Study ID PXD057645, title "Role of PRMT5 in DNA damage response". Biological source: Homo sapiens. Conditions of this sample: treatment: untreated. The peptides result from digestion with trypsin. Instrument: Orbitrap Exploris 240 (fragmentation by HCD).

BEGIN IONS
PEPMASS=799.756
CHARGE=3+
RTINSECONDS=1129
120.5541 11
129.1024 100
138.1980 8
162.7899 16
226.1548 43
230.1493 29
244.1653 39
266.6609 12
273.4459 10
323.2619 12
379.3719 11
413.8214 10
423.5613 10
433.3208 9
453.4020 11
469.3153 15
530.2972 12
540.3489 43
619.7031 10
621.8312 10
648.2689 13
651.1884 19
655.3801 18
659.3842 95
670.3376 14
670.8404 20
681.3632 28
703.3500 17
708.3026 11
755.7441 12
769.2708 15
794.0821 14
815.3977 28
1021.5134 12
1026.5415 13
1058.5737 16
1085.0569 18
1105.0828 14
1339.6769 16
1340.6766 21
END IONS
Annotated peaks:
244.1653  y2 +PK
469.3153  y4 +PK
540.3489  y5 +A
655.3801  y6 +D
1026.5415  y9 +EEI
1339.6769  y12 +PSE
670.3376  y12(2+)
230.1493  b2 +TK
1058.5737  b9
621.8312  b11(2+) +PS
815.3977  b14(2+) +EEE
129.1024  y1-H2O
226.1548  y2-H2O
794.0821  p-NH3(3+)
670.8404  y12(2+) 13C
1340.6766  y12 13C
Proposed sequence: TKKVTKNEEPSEEEIDAPKPK
Chance of being right: 0.90
Mods: none; Formula: C103H173N27O38; Matched intensity: 53%; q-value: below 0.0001; Protein: Nucleolar RNA helicase 2 (DDX21, Q9NR30); Residues: 111-131; Measured neutral mass: 2396.246 Da